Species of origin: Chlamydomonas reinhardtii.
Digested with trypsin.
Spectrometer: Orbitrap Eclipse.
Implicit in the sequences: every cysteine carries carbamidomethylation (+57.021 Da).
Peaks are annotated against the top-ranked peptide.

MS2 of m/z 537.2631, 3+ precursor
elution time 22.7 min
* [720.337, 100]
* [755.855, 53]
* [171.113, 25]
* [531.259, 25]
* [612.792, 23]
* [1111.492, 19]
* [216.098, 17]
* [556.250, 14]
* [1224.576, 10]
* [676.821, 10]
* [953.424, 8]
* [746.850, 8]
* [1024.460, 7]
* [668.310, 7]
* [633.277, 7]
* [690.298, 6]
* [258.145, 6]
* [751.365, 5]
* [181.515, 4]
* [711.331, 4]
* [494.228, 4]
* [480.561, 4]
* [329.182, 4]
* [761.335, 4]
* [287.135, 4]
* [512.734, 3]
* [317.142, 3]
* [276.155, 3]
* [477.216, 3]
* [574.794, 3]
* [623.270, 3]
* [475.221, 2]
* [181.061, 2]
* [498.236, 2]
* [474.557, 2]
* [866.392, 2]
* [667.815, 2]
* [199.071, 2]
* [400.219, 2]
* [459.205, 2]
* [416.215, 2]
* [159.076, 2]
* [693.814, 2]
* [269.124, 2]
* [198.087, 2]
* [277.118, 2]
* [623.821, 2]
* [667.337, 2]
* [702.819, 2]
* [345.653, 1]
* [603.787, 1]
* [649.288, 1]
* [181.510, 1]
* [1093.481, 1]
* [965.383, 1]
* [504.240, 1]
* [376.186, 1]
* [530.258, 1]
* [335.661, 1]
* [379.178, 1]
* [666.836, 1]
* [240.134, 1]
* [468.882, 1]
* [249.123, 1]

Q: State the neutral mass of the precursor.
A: From (m/z − 1.00728) × 3 we get 1608.767 Da.

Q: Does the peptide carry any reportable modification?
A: No modification to report.

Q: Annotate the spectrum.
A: {"internal-AS": 159.08, "b2": 171.11, "internal-SQ-H2O": 198.09, "internal-SQ": 216.10, "b3-H2O": 240.13, "b3": 258.15, "internal-ASQ-H2O": 269.12, "y2": 276.16, "internal-ASQ": 287.14, "internal-SQL": 329.18, "y6++": 376.19, "internal-ASQL": 400.22, "internal-SQLS": 416.22, "y8++": 477.22, "y13+++": 480.56, "y4": 494.23, "y14+++": 504.24, "y9++": 512.73, "parent-H2O+++": 531.26, "y10++": 556.25, "y11-H2O++": 603.79, "y11++": 612.79, "y5": 623.27, "b13++": 667.82, "y12-NH3++": 668.31, "y12++": 676.82, "y13-H2O++": 711.33, "y13++": 720.34, "y14-H2O++": 746.85, "y6": 751.37, "y14++": 755.86, "y7": 866.39, "y8": 953.42, "y9": 1024.46, "y10-H2O": 1093.48, "y10": 1111.49, "y11": 1224.58}

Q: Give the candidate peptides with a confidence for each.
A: VASQLSASDKESMEK
Confidence in the match: 99%